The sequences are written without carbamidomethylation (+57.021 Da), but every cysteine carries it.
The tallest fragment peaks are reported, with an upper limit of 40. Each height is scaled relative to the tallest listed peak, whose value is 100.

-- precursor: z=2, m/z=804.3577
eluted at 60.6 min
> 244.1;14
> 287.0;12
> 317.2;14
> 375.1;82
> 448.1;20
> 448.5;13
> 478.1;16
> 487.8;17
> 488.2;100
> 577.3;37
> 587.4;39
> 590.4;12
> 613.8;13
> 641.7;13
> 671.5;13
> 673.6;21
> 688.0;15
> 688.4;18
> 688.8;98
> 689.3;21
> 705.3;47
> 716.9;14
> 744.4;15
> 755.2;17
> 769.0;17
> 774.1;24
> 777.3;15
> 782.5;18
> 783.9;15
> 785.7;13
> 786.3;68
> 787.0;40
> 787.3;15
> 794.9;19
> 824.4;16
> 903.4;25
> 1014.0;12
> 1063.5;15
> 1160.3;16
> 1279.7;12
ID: AEQSEQMVQEICR, probability 99%
Modifications: only the fixed ones; Monoisotopic mass: 1606.7079 Da; Precursor error: -4.4 ppm; Share of listed intensity explained: 28%; Backbone bonds with an ion: 6 of 12; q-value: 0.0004; Protein: Vps53 N-terminal domain-containing protein (AB1Y20_009447, A0AB34K1H0); Protein positions: 120-132; Taxon: Prymnesium parvum; Precursor neutral mass: 1606.701 Da
Fragment matches: 317.2 y2-H2O; 448.1 y3; 577.3 y4; 688.4 y5-NH3; 705.3 y5; 769.0 y12²⁺; 786.3 b7-H2O; 903.4 b8; 1063.5 y8; 1160.3 b10; 1279.7 y10

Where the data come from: Species: Prymnesium parvum. Conditions of this sample: strain: 12B1; material: lyophilized cell pellet; extract: tryptic peptides (urea/SDS lysate). Proteins were subjected to digestion with trypsin. Instrument: Orbitrap Fusion; fragmentation: CID. Expect fragment mass errors of up to 0.5 m/z.